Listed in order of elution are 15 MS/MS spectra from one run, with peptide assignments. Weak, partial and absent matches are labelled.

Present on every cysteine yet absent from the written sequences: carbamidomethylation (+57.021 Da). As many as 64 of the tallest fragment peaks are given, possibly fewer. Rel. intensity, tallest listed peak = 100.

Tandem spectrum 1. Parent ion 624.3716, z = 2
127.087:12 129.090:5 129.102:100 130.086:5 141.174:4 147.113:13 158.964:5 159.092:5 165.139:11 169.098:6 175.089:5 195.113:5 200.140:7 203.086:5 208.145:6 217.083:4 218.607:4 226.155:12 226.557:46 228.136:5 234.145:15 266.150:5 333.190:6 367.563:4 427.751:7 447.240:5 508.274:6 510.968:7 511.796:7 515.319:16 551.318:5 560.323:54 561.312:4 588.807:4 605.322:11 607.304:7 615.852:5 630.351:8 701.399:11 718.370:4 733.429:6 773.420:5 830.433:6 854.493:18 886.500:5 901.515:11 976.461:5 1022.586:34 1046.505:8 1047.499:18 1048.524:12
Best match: KPPAPIEPAISK
Estimated probability: 99%
Fragment assignments:
127.087 12 n/a
129.090 5 n/a
129.102 100 y1-H2O
130.086 5 y1-NH3
141.174 4 n/a
147.113 13 y1
158.964 5 n/a
159.092 5 n/a
165.139 11 n/a
169.098 6 n/a
175.089 5 n/a
195.113 5 n/a
200.140 7 n/a
203.086 5 n/a
208.145 6 b2-H2O
217.083 4 n/a
218.607 4 n/a
226.155 12 b2
226.557 46 n/a
228.136 5 n/a
234.145 15 y2
266.150 5 internal PPA
333.190 6 n/a
367.563 4 n/a
427.751 7 y8^2+
447.240 5 n/a
508.274 6 internal PAPIE
510.968 7 n/a
511.796 7 y10^2+
515.319 16 y5
551.318 5 b11^2+
560.323 54 y11^2+
561.312 4 n/a
588.807 4 n/a
605.322 11 n/a
607.304 7 n/a
615.852 5 p-NH3^2+
630.351 8 n/a
701.399 11 n/a
718.370 4 n/a
733.429 6 b7
773.420 5 n/a
830.433 6 n/a
854.493 18 y8
886.500 5 n/a
901.515 11 b9
976.461 5 n/a
1022.586 34 y10
1046.505 8 n/a
1047.499 18 n/a
1048.524 12 n/a

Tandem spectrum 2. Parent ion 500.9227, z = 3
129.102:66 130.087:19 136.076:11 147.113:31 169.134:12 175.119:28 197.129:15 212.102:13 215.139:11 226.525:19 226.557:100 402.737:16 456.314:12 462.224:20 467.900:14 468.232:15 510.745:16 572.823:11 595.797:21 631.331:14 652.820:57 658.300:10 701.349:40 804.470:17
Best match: VPNAVSRDETAWR
Estimated probability: 90%
Fragment assignments:
129.102 66 n/a
130.087 19 n/a
136.076 11 n/a
147.113 31 n/a
169.134 12 a2
175.119 28 y1
197.129 15 b2
212.102 13 n/a
215.139 11 n/a
226.525 19 n/a
226.557 100 n/a
402.737 16 n/a
456.314 12 n/a
462.224 20 n/a
467.900 14 y12^3+
468.232 15 y12^3+ isotope
510.745 16 y8^2+
572.823 11 n/a
595.797 21 y10^2+
631.331 14 n/a
652.820 57 y11^2+
658.300 10 n/a
701.349 40 y12^2+
804.470 17 n/a

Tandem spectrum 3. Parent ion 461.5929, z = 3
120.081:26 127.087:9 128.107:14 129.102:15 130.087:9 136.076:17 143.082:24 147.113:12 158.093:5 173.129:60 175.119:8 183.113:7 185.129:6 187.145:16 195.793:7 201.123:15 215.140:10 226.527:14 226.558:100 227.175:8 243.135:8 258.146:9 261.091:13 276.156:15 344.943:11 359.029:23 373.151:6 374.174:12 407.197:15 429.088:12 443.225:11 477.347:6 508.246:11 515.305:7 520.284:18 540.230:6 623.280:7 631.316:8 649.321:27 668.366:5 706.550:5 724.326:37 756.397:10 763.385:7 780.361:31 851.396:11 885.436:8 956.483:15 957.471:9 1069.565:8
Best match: VTLLAEGAHGSLSK
Estimated probability: 90%
Fragment assignments:
120.081 26 n/a
127.087 9 n/a
128.107 14 n/a
129.102 15 y1-H2O
130.087 9 y1-NH3
136.076 17 n/a
143.082 24 n/a
147.113 12 y1
158.093 5 n/a
173.129 60 a2
175.119 8 n/a
183.113 7 b2-H2O
185.129 6 n/a
187.145 16 n/a
195.793 7 n/a
201.123 15 b2
215.140 10 n/a
226.527 14 n/a
226.558 100 n/a
227.175 8 n/a
243.135 8 n/a
258.146 9 internal GSL
261.091 13 n/a
276.156 15 n/a
344.943 11 n/a
359.029 23 n/a
373.151 6 n/a
374.174 12 n/a
407.197 15 n/a
429.088 12 n/a
443.225 11 y9^2+
477.347 6 n/a
508.246 11 n/a
515.305 7 n/a
520.284 18 n/a
540.230 6 n/a
623.280 7 n/a
631.316 8 n/a
649.321 27 n/a
668.366 5 n/a
706.550 5 n/a
724.326 37 n/a
756.397 10 y8
763.385 7 n/a
780.361 31 n/a
851.396 11 n/a
885.436 8 y9
956.483 15 y10
957.471 9 n/a
1069.565 8 y11

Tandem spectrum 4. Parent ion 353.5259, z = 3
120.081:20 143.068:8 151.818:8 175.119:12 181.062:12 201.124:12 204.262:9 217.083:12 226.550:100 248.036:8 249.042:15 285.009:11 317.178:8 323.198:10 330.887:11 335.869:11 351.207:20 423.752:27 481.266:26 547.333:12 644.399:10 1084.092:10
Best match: DELGPFKPR
Estimated probability: 99%
Fragment assignments:
120.081 20 imm F
143.068 8 n/a
151.818 8 n/a
175.119 12 y1
181.062 12 n/a
201.124 12 n/a
204.262 9 n/a
217.083 12 a2
226.550 100 n/a
248.036 8 n/a
249.042 15 n/a
285.009 11 n/a
317.178 8 n/a
323.198 10 n/a
330.887 11 n/a
335.869 11 n/a
351.207 20 y6^2+
423.752 27 n/a
481.266 26 n/a
547.333 12 y4
644.399 10 y5
1084.092 10 n/a

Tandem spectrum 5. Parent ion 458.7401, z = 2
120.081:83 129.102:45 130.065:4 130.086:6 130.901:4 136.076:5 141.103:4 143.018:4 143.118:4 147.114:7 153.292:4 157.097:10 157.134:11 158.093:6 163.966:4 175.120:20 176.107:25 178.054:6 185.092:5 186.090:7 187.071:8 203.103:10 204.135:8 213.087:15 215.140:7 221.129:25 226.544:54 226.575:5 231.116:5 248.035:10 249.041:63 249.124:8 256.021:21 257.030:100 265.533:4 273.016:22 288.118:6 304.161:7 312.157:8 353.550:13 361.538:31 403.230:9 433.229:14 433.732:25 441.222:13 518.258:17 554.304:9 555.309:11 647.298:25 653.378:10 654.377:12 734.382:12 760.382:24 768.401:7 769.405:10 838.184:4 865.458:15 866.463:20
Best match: GVLEDVER
Estimated probability: 99%
Fragment assignments:
120.081 83 n/a
129.102 45 a2
130.065 4 n/a
130.086 6 n/a
130.901 4 n/a
136.076 5 n/a
141.103 4 n/a
143.018 4 n/a
143.118 4 n/a
147.114 7 n/a
153.292 4 n/a
157.097 10 b2
157.134 11 n/a
158.093 6 y1-NH3
163.966 4 n/a
175.120 20 y1
176.107 25 n/a
178.054 6 n/a
185.092 5 n/a
186.090 7 n/a
187.071 8 n/a
203.103 10 n/a
204.135 8 n/a
213.087 15 n/a
215.140 7 n/a
221.129 25 n/a
226.544 54 n/a
226.575 5 n/a
231.116 5 n/a
248.035 10 n/a
249.041 63 n/a
249.124 8 n/a
256.021 21 n/a
257.030 100 n/a
265.533 4 n/a
273.016 22 n/a
288.118 6 n/a
304.161 7 y2
312.157 8 n/a
353.550 13 n/a
361.538 31 n/a
403.230 9 y3
433.229 14 n/a
433.732 25 n/a
441.222 13 n/a
518.258 17 y4
554.304 9 n/a
555.309 11 n/a
647.298 25 y5
653.378 10 n/a
654.377 12 n/a
734.382 12 n/a
760.382 24 y6
768.401 7 n/a
769.405 10 n/a
838.184 4 n/a
865.458 15 n/a
866.463 20 n/a
Looks chimeric with: FTEGAPDVLHER [z=3] - b2 249.12, y3 441.22, y4 554.30, y6 768.40, y7 865.46

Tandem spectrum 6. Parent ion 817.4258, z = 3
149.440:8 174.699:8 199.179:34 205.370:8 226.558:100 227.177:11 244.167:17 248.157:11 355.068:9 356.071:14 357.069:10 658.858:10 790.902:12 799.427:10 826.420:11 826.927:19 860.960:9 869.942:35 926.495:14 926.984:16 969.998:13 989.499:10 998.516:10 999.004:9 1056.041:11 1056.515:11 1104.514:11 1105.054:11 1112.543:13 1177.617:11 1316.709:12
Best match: IINNGSISAYTPRPNTAPYTATK
Estimated probability: 90%
Fragment assignments:
149.440 8 n/a
174.699 8 n/a
199.179 34 a2
205.370 8 n/a
226.558 100 n/a
227.177 11 b2
244.167 17 n/a
248.157 11 y2
355.068 9 n/a
356.071 14 n/a
357.069 10 n/a
658.858 10 y12^2+
790.902 12 y14^2+
799.427 10 b8
826.420 11 y15^2+
826.927 19 y15^2+ isotope
860.960 9 n/a
869.942 35 y16^2+
926.495 14 y17^2+
926.984 16 n/a
969.998 13 y18^2+
989.499 10 y19-H2O^2+
998.516 10 y19^2+
999.004 9 n/a
1056.041 11 n/a
1056.515 11 n/a
1104.514 11 n/a
1105.054 11 n/a
1112.543 13 y21^2+
1177.617 11 n/a
1316.709 12 y12

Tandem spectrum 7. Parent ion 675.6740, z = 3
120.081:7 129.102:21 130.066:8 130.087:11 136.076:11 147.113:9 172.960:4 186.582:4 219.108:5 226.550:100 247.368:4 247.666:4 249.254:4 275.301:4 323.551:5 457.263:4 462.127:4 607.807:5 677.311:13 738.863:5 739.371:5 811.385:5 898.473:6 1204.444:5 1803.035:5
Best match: KGSYLFDSQTGDRFYLK
Estimated probability: 90%
Fragment assignments:
120.081 7 imm F
129.102 21 y1-H2O
130.066 8 n/a
130.087 11 y1-NH3
136.076 11 imm Y
147.113 9 y1
172.960 4 n/a
186.582 4 n/a
219.108 5 n/a
226.550 100 n/a
247.368 4 n/a
247.666 4 n/a
249.254 4 n/a
275.301 4 n/a
323.551 5 n/a
457.263 4 n/a
462.127 4 n/a
607.807 5 y10^2+
677.311 13 n/a
738.863 5 y12^2+
739.371 5 y12^2+ isotope
811.385 5 b7
898.473 6 y7
1204.444 5 n/a
1803.035 5 n/a

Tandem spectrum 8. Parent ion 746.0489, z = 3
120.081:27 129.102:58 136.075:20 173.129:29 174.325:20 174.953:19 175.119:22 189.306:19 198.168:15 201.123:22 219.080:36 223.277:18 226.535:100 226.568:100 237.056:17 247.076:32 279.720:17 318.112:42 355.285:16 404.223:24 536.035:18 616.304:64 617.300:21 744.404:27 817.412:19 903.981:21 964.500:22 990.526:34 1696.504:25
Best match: DMAIDKETITQFVKPDGATR
Estimated probability: 90%
Fragment assignments:
120.081 27 imm F
129.102 58 n/a
136.075 20 n/a
173.129 29 n/a
174.325 20 n/a
174.953 19 n/a
175.119 22 y1
189.306 19 n/a
198.168 15 n/a
201.123 22 n/a
219.080 36 a2
223.277 18 n/a
226.535 100 n/a
226.568 100 n/a
237.056 17 n/a
247.076 32 b2
279.720 17 n/a
318.112 42 b3
355.285 16 n/a
404.223 24 y4
536.035 18 n/a
616.304 64 y6
617.300 21 n/a
744.404 27 y7
817.412 19 n/a
903.981 21 n/a
964.500 22 n/a
990.526 34 y9
1696.504 25 n/a

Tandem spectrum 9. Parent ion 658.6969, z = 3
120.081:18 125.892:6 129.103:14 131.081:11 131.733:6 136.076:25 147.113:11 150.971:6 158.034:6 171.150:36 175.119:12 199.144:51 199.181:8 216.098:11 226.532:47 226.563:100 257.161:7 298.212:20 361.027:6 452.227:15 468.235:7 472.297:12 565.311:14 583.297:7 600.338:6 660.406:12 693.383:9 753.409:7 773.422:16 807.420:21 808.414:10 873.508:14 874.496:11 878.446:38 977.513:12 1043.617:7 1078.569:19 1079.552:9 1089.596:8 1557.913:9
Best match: VVVVGAGSGGLTVANQIYNR
Estimated probability: 90%
Fragment assignments:
120.081 18 n/a
125.892 6 n/a
129.103 14 n/a
131.081 11 n/a
131.733 6 n/a
136.076 25 imm Y
147.113 11 n/a
150.971 6 n/a
158.034 6 n/a
171.150 36 a2
175.119 12 y1
199.144 51 b2
199.181 8 n/a
216.098 11 internal AGS
226.532 47 n/a
226.563 100 n/a
257.161 7 n/a
298.212 20 b3
361.027 6 n/a
452.227 15 y3
468.235 7 n/a
472.297 12 n/a
565.311 14 y4
583.297 7 n/a
600.338 6 n/a
660.406 12 n/a
693.383 9 n/a
753.409 7 n/a
773.422 16 n/a
807.420 21 y6
808.414 10 n/a
873.508 14 n/a
874.496 11 n/a
878.446 38 y7
977.513 12 y8
1043.617 7 n/a
1078.569 19 y9
1079.552 9 n/a
1089.596 8 n/a
1557.913 9 n/a

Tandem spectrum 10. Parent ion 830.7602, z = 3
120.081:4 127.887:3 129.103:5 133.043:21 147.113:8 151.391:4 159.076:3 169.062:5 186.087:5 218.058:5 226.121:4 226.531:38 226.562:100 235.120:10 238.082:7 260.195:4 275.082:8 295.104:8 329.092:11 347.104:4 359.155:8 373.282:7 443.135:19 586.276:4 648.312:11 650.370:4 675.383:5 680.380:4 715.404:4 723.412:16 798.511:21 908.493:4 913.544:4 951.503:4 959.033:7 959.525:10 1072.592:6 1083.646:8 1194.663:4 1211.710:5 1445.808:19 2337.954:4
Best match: EGCGGLTEQIPHQGLDPQSIILK
Estimated probability: 99%
Fragment assignments:
120.081 4 n/a
127.887 3 n/a
129.103 5 y1-H2O
133.043 21 imm C(cam)
147.113 8 y1
151.391 4 n/a
159.076 3 a2
169.062 5 b2-H2O
186.087 5 n/a
218.058 5 n/a
226.121 4 n/a
226.531 38 n/a
226.562 100 n/a
235.120 10 n/a
238.082 7 n/a
260.195 4 y2
275.082 8 internal GCG
295.104 8 n/a
329.092 11 b3-H2O
347.104 4 b3
359.155 8 internal TEQ
373.282 7 y3
443.135 19 b5-H2O
586.276 4 n/a
648.312 11 internal PHQGLD
650.370 4 n/a
675.383 5 n/a
680.380 4 n/a
715.404 4 n/a
723.412 16 y13^2+
798.511 21 y7
908.493 4 y16^2+
913.544 4 y8
951.503 4 n/a
959.033 7 y17^2+
959.525 10 n/a
1072.592 6 y20^2+
1083.646 8 y10
1194.663 4 y11-NH3
1211.710 5 y11
1445.808 19 y13
2337.954 4 n/a

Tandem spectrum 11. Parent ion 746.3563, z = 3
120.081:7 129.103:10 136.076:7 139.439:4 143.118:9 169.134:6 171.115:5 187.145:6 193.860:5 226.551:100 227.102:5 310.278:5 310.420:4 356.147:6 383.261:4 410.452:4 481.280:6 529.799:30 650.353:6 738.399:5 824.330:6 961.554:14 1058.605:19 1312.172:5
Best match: ITCGDNYPEEPPTIQFISR
Estimated probability: 60%
Lower-ranked matches: none of these (40%)
Fragment assignments:
120.081 7 imm F
129.103 10 n/a
136.076 7 imm Y
139.439 4 n/a
143.118 9 n/a
169.134 6 n/a
171.115 5 n/a
187.145 6 a2
193.860 5 n/a
226.551 100 n/a
227.102 5 n/a
310.278 5 n/a
310.420 4 n/a
356.147 6 internal PEE
383.261 4 n/a
410.452 4 n/a
481.280 6 y8^2+
529.799 30 n/a
650.353 6 n/a
738.399 5 n/a
824.330 6 b7
961.554 14 y8
1058.605 19 y9
1312.172 5 n/a

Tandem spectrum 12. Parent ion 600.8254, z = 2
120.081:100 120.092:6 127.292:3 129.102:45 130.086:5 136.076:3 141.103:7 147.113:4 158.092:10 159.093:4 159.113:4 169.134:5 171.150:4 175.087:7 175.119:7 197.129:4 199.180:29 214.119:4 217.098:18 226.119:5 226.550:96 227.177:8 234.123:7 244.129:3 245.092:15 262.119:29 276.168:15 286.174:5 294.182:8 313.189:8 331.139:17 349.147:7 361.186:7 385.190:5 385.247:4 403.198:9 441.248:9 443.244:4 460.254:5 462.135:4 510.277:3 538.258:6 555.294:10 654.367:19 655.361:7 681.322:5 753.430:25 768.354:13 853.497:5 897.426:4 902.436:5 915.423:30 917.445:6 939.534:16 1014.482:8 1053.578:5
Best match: FNSVVVNFFK
Estimated probability: 99%
Fragment assignments:
120.081 100 imm F
120.092 6 n/a
127.292 3 n/a
129.102 45 y1-H2O
130.086 5 y1-NH3
136.076 3 n/a
141.103 7 n/a
147.113 4 y1
158.092 10 n/a
159.093 4 n/a
159.113 4 n/a
169.134 5 n/a
171.150 4 n/a
175.087 7 n/a
175.119 7 n/a
197.129 4 n/a
199.180 29 n/a
214.119 4 internal VN
217.098 18 n/a
226.119 5 n/a
226.550 96 n/a
227.177 8 n/a
234.123 7 a2
244.129 3 n/a
245.092 15 b2-NH3
262.119 29 b2
276.168 15 n/a
286.174 5 internal SVV
294.182 8 y2
313.189 8 internal VVN
331.139 17 b3-H2O
349.147 7 b3
361.186 7 internal VNF
385.190 5 n/a
385.247 4 internal SVVV
403.198 9 n/a
441.248 9 y3
443.244 4 n/a
460.254 5 internal VVNF
462.135 4 n/a
510.277 3 n/a
538.258 6 y4-NH3
555.294 10 y4
654.367 19 y5
655.361 7 n/a
681.322 5 n/a
753.430 25 y6
768.354 13 n/a
853.497 5 n/a
897.426 4 n/a
902.436 5 n/a
915.423 30 n/a
917.445 6 n/a
939.534 16 y8
1014.482 8 n/a
1053.578 5 y9

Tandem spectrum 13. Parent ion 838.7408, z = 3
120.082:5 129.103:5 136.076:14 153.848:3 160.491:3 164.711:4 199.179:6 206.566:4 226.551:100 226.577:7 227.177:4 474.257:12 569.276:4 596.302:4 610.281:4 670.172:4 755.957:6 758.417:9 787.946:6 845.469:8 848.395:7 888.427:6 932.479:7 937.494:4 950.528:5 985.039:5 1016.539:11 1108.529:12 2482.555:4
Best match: RQFDSVDPYYELLEADVPTEK
Estimated probability: 60%
Lower-ranked matches: none of these (40%)
Fragment assignments:
120.082 5 imm F
129.103 5 y1-H2O
136.076 14 imm Y
153.848 3 n/a
160.491 3 n/a
164.711 4 n/a
199.179 6 n/a
206.566 4 n/a
226.551 100 n/a
226.577 7 n/a
227.177 4 n/a
474.257 12 y4
569.276 4 n/a
596.302 4 n/a
610.281 4 n/a
670.172 4 n/a
755.957 6 n/a
758.417 9 n/a
787.946 6 n/a
845.469 8 n/a
848.395 7 b7
888.427 6 y8
932.479 7 n/a
937.494 4 n/a
950.528 5 n/a
985.039 5 n/a
1016.539 11 n/a
1108.529 12 n/a
2482.555 4 n/a

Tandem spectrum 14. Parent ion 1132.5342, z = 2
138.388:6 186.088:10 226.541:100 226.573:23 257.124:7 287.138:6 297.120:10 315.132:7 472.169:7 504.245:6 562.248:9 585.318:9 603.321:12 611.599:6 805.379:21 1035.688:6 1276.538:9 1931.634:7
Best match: VGVM[+15.9949]TVSDPGDSDLLTVAEGQAS
Estimated probability: 60%
Lower-ranked matches: none of these (40%)
Fragment assignments:
138.388 6 n/a
186.088 10 n/a
226.541 100 n/a
226.573 23 n/a
257.124 7 internal GQA
287.138 6 y3-H2O
297.120 10 internal EGQ-H2O
315.132 7 internal EGQ
472.169 7 internal PGDSD
504.245 6 b5
562.248 9 y6
585.318 9 n/a
603.321 12 b6
611.599 6 n/a
805.379 21 b8
1035.688 6 n/a
1276.538 9 b13
1931.634 7 n/a

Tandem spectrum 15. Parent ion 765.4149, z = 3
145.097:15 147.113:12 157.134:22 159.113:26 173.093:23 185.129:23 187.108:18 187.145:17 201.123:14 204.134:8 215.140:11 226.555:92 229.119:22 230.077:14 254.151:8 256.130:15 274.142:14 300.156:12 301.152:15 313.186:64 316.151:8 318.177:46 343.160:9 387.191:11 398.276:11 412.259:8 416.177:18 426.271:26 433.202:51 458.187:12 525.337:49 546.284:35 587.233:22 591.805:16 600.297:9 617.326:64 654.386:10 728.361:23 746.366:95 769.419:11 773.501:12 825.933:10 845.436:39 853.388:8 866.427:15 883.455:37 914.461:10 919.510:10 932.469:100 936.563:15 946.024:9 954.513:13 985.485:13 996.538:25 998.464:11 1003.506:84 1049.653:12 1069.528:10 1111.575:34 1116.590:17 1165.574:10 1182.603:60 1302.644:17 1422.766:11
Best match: TATLASVDLEDELYIFRPIK
Estimated probability: 90%
Fragment assignments:
145.097 15 a2
147.113 12 y1
157.134 22 n/a
159.113 26 n/a
173.093 23 b2
185.129 23 n/a
187.108 18 n/a
187.145 17 n/a
201.123 14 n/a
204.134 8 n/a
215.140 11 n/a
226.555 92 n/a
229.119 22 n/a
230.077 14 n/a
254.151 8 n/a
256.130 15 b3-H2O
274.142 14 b3
300.156 12 n/a
301.152 15 n/a
313.186 64 n/a
316.151 8 n/a
318.177 46 n/a
343.160 9 n/a
387.191 11 n/a
398.276 11 n/a
412.259 8 n/a
416.177 18 n/a
426.271 26 n/a
433.202 51 n/a
458.187 12 n/a
525.337 49 y8^2+
546.284 35 n/a
587.233 22 n/a
591.805 16 n/a
600.297 9 n/a
617.326 64 n/a
654.386 10 n/a
728.361 23 n/a
746.366 95 n/a
769.419 11 n/a
773.501 12 y6
825.933 10 y13^2+
845.436 39 n/a
853.388 8 n/a
866.427 15 n/a
883.455 37 n/a
914.461 10 n/a
919.510 10 n/a
932.469 100 n/a
936.563 15 y7
946.024 9 n/a
954.513 13 y16^2+
985.485 13 n/a
996.538 25 n/a
998.464 11 n/a
1003.506 84 n/a
1049.653 12 y8
1069.528 10 n/a
1111.575 34 n/a
1116.590 17 n/a
1165.574 10 n/a
1182.603 60 n/a
1302.644 17 n/a
1422.766 11 y11

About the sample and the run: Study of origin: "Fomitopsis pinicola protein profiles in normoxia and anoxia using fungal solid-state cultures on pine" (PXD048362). Organism(s): Fomitopsis pinicola. Proteins were cut into peptides with trypsin. MS instrument: Orbitrap Exploris 480.